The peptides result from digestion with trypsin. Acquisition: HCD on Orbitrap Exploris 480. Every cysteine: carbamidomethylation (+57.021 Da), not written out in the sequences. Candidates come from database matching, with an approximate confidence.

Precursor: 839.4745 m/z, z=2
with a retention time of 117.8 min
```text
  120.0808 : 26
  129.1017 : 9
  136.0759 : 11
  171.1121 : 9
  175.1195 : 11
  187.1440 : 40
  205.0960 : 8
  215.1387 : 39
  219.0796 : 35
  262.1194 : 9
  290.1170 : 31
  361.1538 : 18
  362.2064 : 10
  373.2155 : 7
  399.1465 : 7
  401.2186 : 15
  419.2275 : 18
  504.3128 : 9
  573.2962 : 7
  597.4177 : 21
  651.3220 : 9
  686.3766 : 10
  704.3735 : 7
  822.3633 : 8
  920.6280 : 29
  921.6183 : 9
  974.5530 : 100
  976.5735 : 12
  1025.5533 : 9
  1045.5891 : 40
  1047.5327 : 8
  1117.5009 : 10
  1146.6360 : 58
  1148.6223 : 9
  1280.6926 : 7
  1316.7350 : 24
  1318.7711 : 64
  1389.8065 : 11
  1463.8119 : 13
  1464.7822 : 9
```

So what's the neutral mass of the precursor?
1676.934 Da, where the mass equals 2 times (m/z − 1.00728).

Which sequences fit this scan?
TLFGLTAPLLTTSSGAK
Reliability: very high
Also possible: none found

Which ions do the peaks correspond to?
y7+ 651.3220, y10+ 974.5530, y11+ 1045.5891, y12+ 1146.6360, y15+ 1463.8119, b2+ 215.1387, b3+ 362.2064, b4+ 419.2275, b13+ 1316.7350, y1-H2O+ 129.1017, b4-H2O+ 401.2186, a2+ 187.1440, internal GL 171.1121, internal FG 205.0960, Imm-F 120.0808

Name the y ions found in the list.
y7, y10, y11, y12 and y15.

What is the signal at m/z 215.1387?
The peak at m/z 215.1387 is the ion b2+, which here means the first 2 residues (TL), charge 1+.

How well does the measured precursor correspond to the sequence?
The computed m/z is 839.4747; the error is therefore -0.3 ppm.